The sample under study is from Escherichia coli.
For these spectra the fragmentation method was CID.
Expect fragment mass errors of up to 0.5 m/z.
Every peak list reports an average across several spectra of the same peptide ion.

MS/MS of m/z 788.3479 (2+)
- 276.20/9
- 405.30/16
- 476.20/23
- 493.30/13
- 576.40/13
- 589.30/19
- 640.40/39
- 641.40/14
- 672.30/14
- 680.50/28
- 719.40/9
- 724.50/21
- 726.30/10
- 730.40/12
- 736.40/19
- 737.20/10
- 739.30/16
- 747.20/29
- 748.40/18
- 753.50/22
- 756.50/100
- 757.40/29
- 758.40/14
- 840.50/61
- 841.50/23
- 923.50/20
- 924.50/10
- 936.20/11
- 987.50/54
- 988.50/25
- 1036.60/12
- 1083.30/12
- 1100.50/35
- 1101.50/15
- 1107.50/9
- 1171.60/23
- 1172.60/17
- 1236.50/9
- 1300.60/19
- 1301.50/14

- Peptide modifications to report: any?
  Yes (oxidation on M1, oxidation on M6, oxidation on M9 and oxidation on M11).

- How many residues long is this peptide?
  Length: 13 residues.

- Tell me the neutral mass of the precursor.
  1574.681 Da = 2 × (m/z − 1.00728).

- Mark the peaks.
  493.30 = y_4; 640.40 = y_5; 753.50 = y_6; 840.50 = y_7; 987.50 = y_8; 1100.50 = y_9; 1171.60 = y_10; 1300.60 = y_11; 276.20 = b_2; 405.30 = b_3; 476.20 = b_4; 589.30 = b_5; 736.40 = b_6; 719.40 = b_6-NH3; 641.40 = y_5 isotope; 841.50 = y_7 isotope; 988.50 = y_8 isotope; 1101.50 = y_9 isotope; 1172.60 = y_10 isotope; 1301.50 = y_11 isotope

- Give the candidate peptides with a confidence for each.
  M[+15.9949]QEALM[+15.9949]SLM[+15.9949]QM[+15.9949]AK, very strong

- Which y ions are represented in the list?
  y4, y5, y6, y7, y8, y9, y10 and y11.

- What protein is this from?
  Acetyl-coenzyme A carboxylase carboxyl transferase subunit beta (accD, P0A9Q5), residues 167 to 179.